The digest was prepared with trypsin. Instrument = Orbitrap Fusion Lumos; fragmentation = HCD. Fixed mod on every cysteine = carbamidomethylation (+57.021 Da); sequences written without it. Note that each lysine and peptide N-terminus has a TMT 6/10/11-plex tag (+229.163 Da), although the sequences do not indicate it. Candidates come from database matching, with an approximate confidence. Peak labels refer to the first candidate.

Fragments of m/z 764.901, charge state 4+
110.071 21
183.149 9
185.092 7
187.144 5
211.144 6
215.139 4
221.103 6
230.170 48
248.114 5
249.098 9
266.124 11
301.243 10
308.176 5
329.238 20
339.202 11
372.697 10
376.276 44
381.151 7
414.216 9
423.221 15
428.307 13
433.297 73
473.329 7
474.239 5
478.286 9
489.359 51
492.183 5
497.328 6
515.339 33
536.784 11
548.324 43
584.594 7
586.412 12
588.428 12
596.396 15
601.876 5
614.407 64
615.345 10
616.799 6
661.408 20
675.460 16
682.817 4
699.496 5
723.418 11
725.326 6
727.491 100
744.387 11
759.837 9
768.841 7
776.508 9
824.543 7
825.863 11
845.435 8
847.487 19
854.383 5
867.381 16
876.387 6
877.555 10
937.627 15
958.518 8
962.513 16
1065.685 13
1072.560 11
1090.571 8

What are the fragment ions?
y1 +K (376.28), y2 +L (489.36), y3 +V (588.43), y4 +S (675.46), y5 +T (776.51), y6 +T (877.56), b2 +TF (478.29), b3 +H (615.35), b3^2 (308.18), b4 +E (744.39), b4^2 (372.70), b5 +T (845.44), b5^2 (423.22), b6 +L (958.52), b7 +N (1072.56), b7^2 (536.78), b8^2 +C (616.80), b10^2 +CG (725.33), b11^2 +S (768.84), b12^2 +N (825.86), b13^2 +T (876.39), b5-H2O^2 (414.22), b11-H2O^2 (759.84), b13-H2O^2 (867.38), immonium H (110.07), cleaved tag (230.17)

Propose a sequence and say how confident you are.
  TFHETLNCCGSNTLTTLTTSVLK, very high

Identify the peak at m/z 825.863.
At m/z 825.863: b12^2, corresponding to the first 12 residues (TFHETLNCCGSN), charge 2+.

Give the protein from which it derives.
Tetraspanin (CD81, A0A0B8RTU9), residues 149 to 171.

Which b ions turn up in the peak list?
b2, b3, b4, b5, b6, b7, b8, b10, b11, b12 and b13.